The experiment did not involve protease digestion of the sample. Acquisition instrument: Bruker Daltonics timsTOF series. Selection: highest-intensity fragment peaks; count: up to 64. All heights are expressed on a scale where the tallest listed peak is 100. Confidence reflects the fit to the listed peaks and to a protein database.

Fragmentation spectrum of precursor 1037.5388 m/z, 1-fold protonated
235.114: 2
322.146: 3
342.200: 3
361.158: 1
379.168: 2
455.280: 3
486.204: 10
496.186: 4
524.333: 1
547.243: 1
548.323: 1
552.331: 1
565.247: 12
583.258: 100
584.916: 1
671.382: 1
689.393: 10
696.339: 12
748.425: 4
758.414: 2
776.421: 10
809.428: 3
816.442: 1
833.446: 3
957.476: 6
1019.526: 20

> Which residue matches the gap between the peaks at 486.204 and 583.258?
Measured gap 97.054 versus residue mass 97.053: a match to proline (P).

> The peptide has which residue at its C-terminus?
Tryptophan, written W.

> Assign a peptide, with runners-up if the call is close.
1. EVIIPHSGW (prob. 99%)

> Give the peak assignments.
y4 486.204; y5 583.258; y6 696.339; y7 809.428; b3 342.200; b4 455.280; b5 552.331; b6 689.393; b7 776.421; b8 833.446; y5-H2O 565.247; b6-H2O 671.382; b7-H2O 758.414; a5 524.333; a7 748.425; prec-H2O 1019.526; PH internal 235.114; PHS internal 322.146; PHSG internal 379.168

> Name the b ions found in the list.
b3, b4, b5, b6, b7 and b8.

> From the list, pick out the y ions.
y4, y5, y6 and y7.

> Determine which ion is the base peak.
The peak at m/z 583.258 belongs to y5, i.e. the last 5 residues (PHSGW), charge 1+.

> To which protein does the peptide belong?
Catenin delta-1 (CTNND1, O60716), residues 500 to 508.